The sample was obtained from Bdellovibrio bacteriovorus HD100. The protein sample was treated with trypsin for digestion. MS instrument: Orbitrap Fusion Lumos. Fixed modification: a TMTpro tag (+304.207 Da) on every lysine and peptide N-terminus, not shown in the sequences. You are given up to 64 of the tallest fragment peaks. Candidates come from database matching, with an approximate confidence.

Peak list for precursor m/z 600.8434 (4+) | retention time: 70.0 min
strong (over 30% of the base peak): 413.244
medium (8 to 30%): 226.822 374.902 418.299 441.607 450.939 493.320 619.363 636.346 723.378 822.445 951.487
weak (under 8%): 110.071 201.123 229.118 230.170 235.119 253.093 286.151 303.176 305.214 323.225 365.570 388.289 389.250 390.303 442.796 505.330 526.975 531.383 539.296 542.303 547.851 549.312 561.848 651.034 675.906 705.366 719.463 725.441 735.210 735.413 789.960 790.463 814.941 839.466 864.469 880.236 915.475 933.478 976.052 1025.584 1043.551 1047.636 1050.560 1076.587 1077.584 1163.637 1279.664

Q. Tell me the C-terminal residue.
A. Residue: arginine (R).

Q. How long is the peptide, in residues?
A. Number of residues: 15.

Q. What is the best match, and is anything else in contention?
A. FKTHDLVEVSSFVQR
Assignment confidence: confident

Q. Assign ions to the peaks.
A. 303.176 (y2), 549.312 (y4), 636.346 (y5), 723.378 (y6), 822.445 (y7), 951.487 (y8), 1050.560 (y9), 1163.637 (y10), 442.796 (b2++), 493.320 (b3++), 561.848 (b4++), 374.902 (b4+++), 619.363 (b5++), 413.244 (b5+++), 675.906 (b6++), 450.939 (b6+++), 725.441 (b7++), 789.960 (b8++), 526.975 (b8+++), 286.151 (y2-NH3), 705.366 (y6-H2O), 933.478 (y8-H2O), 201.123 (internal DL-CO), 229.118 (internal DL), 253.093 (internal HD), 110.071 (Imm-H), 305.214 (whole tag), 790.463 (b8++ isotope)

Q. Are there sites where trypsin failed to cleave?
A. Count: 1. Location: after K2.

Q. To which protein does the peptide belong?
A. Putative MTA/SAH nucleosidase (Bd0846, Q6MPK6), residues 59 to 73.

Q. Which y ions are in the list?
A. y2, y4, y5, y6, y7, y8, y9 and y10.

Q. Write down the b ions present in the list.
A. b2, b3, b4, b5, b6, b7 and b8.